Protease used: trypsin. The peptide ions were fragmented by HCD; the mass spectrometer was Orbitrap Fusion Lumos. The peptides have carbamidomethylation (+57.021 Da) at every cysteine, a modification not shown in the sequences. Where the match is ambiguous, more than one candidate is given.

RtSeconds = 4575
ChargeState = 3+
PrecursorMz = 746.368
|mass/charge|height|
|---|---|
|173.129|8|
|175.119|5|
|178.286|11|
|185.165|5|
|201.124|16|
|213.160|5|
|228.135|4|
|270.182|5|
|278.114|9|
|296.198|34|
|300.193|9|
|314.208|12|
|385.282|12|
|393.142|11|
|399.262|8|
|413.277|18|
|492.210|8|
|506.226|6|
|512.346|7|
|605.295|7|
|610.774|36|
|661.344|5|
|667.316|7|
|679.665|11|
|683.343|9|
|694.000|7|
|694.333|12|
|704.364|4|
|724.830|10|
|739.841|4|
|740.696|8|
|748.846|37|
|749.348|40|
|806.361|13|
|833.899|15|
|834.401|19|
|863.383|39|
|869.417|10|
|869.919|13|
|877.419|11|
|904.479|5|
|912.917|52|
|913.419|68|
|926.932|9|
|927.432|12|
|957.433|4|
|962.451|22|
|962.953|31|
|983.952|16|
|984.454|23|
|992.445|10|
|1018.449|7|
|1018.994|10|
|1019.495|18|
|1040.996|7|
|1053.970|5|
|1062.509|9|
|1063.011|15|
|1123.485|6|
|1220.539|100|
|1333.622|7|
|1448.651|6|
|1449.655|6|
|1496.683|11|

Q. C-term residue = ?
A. Arginine (R).

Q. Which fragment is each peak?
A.
* 1220.539 = y10+
* 913.419 = y15++ 13C
* 912.917 = y15++
* 863.383 = y14++
* 610.774 = y10++
* 296.198 = b3-H2O+
* 962.953 = y16++ 13C
* 962.451 = y16++
* 413.277 = b4+
* 1019.495 = y17++ 13C
* 201.124 = b2+
* 1063.011 = y18++ 13C
* 806.361 = y13++
* 385.282 = a4+
* 314.208 = b3+
* 393.142 = internal NYD
* 679.665 = y17+++
* 877.419 = y7+
* 1018.994 = y17++
* 992.445 = y8+
* 724.830 = y12++
* 1062.509 = y18++
* 300.193 = internal SLV
* 278.114 = internal NY
* 740.696 = parent-NH3+++
* 399.262 = internal SLVV
* 173.129 = a2+
* 492.210 = internal VNYD
* 512.346 = b5+
* 667.316 = y11++
* 1333.622 = y11+
* 506.226 = internal NYDI
* 1123.485 = y9+
* 1449.655 = y12+ 13C
* 1448.651 = y12+
* 213.160 = internal LV
* 904.479 = b8+
* 175.119 = y1+
* 661.344 = y5+
* 185.165 = internal LV-CO

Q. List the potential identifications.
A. ISLVVNYDIPMDSESYVHR, probability 99%